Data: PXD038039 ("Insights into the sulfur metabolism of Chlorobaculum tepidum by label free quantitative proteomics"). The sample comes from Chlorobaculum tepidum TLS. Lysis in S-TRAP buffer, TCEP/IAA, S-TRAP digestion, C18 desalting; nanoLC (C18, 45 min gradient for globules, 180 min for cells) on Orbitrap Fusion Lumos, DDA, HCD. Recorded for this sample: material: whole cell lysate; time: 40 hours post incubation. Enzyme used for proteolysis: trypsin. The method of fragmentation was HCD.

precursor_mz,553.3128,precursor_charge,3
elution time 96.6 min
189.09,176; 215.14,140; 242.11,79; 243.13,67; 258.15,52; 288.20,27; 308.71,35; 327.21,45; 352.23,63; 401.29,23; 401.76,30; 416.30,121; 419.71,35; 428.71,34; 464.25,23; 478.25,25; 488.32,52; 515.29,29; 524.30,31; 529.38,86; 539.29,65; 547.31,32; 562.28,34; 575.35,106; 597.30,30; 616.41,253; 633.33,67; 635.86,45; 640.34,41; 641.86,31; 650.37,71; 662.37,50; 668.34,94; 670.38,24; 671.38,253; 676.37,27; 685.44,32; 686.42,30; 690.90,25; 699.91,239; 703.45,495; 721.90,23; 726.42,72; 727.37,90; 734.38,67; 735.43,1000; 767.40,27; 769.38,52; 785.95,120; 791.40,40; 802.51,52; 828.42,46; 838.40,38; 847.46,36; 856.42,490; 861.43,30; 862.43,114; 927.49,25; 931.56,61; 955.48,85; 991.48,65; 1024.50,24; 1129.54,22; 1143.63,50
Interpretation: STAVRPDEVSSILRK, probability 99%
Formula: C70H124N22O24
Precursor mass error: +0.4 ppm
Bonds covered: 11 of 14
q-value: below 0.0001
Observed mass: 1656.917 Da
Residues whose order the peaks leave open: P6-D7, L13-K15
Peak labels: 189.09 b2 | 242.11 b3-H2O | 308.71 y5++ | 327.21 internal AVR | 352.23 y6++ | 401.76 y7++ | 416.30 y3 | 419.71 b8-H2O++ | 428.71 b8++ | 478.25 b9++ | 515.29 b5 | 524.30 y14+++ | 529.38 y4 | 547.31 precursor-H2O+++ | 616.41 y5 | 641.86 y11-NH3++ | 650.37 y11++ | 685.44 y6-H2O | 686.42 y6-NH3 | 690.90 y12-H2O++ | 699.91 y12++ | 703.45 y6 | 726.42 y13-H2O++ | 727.37 b7 | 735.43 y13++ | 785.95 y14++ | 802.51 y7 | 828.42 a8 | 838.40 b8-H2O | 856.42 b8 | 927.49 a9 | 931.56 y8 | 955.48 b9 | 1024.50 b10-H2O | 1129.54 b11 | 1143.63 y10